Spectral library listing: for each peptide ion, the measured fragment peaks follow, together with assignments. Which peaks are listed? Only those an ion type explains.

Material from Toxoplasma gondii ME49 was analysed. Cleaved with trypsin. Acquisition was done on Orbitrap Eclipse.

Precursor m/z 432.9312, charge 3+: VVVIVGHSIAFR
110.071 243 imm H
120.081 838 imm F
158.093 44 y1-NH3
167.093 61 internal GH-CO
171.149 976 a2
175.119 178 y1
185.165 564 internal VI-CO
195.088 131 internal GH
199.144 446 b2
201.125 35 internal SI
213.160 333 internal VI
264.109 40 internal GHS-H2O
282.119 36 internal GHS
294.157 87 internal VGH
305.161 34 y2-NH3
312.229 50 internal VVI
322.189 40 y2
338.184 56 internal HSI
356.699 146 y6-H2O²⁺
365.704 283 y6²⁺
385.211 130 y7-H2O²⁺
393.225 141 y3
394.216 302 y7²⁺
434.744 92 y8-H2O²⁺
443.749 315 y8²⁺
491.288 33 y9-H2O²⁺
500.292 133 y9²⁺
506.310 203 y4
549.827 87 y10²⁺
593.342 677 y5
730.400 217 y6
787.422 999 y7
868.481 43 y8-H2O
869.467 41 y8-NH3
886.489 852 y8
999.573 148 y9
Confidence in the match: 0.99

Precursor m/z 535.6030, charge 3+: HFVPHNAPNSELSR
110.071 632 imm H
158.092 68 y1-NH3
175.119 215 y1
197.128 58 internal VP
235.119 140 internal PH
257.139 116 a2
285.135 168 b2
309.661 377 b5²⁺
349.163 75 internal PHN
366.193 96 b3-H2O
366.683 701 b6²⁺
375.237 81 y3
384.203 139 b3
401.710 138 y7²⁺
402.203 306 b7²⁺
481.256 106 b4
562.781 93 y10²⁺
591.312 152 y5
611.306 114 y11²⁺
618.317 99 b5
705.358 160 y6
802.408 999 y7
873.442 284 y8
987.481 185 y9
Confidence in the match: 0.99